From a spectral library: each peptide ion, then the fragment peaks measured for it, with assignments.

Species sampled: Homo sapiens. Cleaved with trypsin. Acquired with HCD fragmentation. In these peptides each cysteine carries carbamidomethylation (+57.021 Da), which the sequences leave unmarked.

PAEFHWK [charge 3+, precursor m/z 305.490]
746.36;15 [y5] 728.35;6 [y5-H2O] 689.31;5 617.32;40 [y4] 582.27;8 [b5]
554.27;6 [a5] 495.18;7 485.21;9 [internal-AEFH] 471.21;18 470.25;22 [y3]
457.22;9 445.21;6 [b4] 414.18;18 [internal-EFH] 409.20;20 [y6^2+] 396.17;18 [internal-EFH-H2O]
393.68;9 368.17;5 364.68;40 [y5-H2O^2+] 342.16;7 333.19;67 [y2]
324.15;25 [internal-HW] 317.64;6 316.16;13 [y2-NH3] 315.18;5 [y2-H2O] 309.16;15 [y4^2+]
298.14;22 [b3] 296.15;12 [internal-HW-CO] 291.64;8 [b5^2+] 288.17;19 285.13;36 [internal-FH]
277.64;21 271.12;9 268.11;10 257.14;9 [internal-FH-CO] 251.13;6
235.63;11 [y3^2+] 234.07;5 231.11;7 227.20;13 204.07;5
203.07;5 201.09;30 [internal-AE] 199.17;6 185.13;5 175.12;14
173.09;73 [internal-AE-CO] 170.06;11 169.10;26 [b2] 159.09;43 [imm. W] 155.13;10
155.08;24 147.11;24 [y1] 141.10;29 [a2] 137.12;7 136.08;13
132.08;7 130.09;17 [y1-NH3] 130.07;25 129.10;28 [y1-H2O] 120.08;59 [imm. F]
111.12;18 110.07;100 [imm. H] 107.07;5 102.06;26 [imm. E]
Estimated confidence: near certain

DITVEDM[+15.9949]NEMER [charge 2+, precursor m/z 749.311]
1270.52;11 1269.52;10 1168.46;28 [y9] 1120.19;9 1071.38;16
1069.38;91 [y8] 1051.37;11 1005.39;48 [y8-CH4SO] 940.34;50 [y7] 876.35;21 [y7-CH4SO]
826.70;10 825.32;32 [y6] 765.44;11 730.37;8 708.41;12
510.99;8 509.99;38 463.41;7 435.20;9 [y3] 411.22;14 [b4-H2O]
383.23;7 330.17;40 [b3] 313.02;7 312.15;77 [b3-H2O] 284.01;11
229.12;37 [b2] 214.94;6 201.12;100 [a2] 181.63;6 175.12;28 [y1]
173.13;25 136.08;8 129.10;5
Estimated confidence: very likely
Alternatives: DITVEDMNEM[+15.9949]ER | long shot